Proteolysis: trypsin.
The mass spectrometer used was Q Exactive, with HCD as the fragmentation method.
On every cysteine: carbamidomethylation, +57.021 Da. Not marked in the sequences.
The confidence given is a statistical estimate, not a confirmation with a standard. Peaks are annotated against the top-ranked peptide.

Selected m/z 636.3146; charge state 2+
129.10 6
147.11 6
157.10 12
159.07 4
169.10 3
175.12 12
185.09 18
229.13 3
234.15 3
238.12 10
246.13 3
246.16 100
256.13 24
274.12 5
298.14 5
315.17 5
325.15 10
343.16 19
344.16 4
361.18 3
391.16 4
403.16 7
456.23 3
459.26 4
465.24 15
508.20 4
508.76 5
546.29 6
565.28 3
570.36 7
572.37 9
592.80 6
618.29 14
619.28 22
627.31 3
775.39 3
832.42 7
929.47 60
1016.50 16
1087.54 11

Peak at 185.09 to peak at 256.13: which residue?
Between the peaks lies a gap of 71.04, matching alanine (A), for which the residue mass is 71.04.

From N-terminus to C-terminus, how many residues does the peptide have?
Its length is 14 residues.

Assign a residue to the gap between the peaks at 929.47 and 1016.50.
Between the peaks lies a gap of 87.03, matching serine (S), for which the residue mass is 87.03.

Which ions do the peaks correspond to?
y1-H2O = 129.10, y1 = 147.11, a2 = 157.10, internal-PA = 169.10, b2 = 185.09, b3-H2O = 238.12, b3 = 256.13, a4 = 315.17, b4-H2O = 325.15, b4 = 343.16, y10-H2O²⁺ = 456.23, y5 = 459.26, y10²⁺ = 465.24, y11²⁺ = 508.76, y6 = 546.29, y13²⁺ = 592.80, precursor-H2O²⁺ = 627.31, y8 = 775.39, y9 = 832.42, y10 = 929.47, y11 = 1016.50, y12 = 1087.54

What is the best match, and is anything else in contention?
SPASPGTQSGPSAK
How sure: 0.99
Next best: none

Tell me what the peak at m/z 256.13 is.
Ion: b3. m/z: 256.13. Corresponds to the first 3 residues (SPA), charge 1+.

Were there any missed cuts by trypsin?
It has none.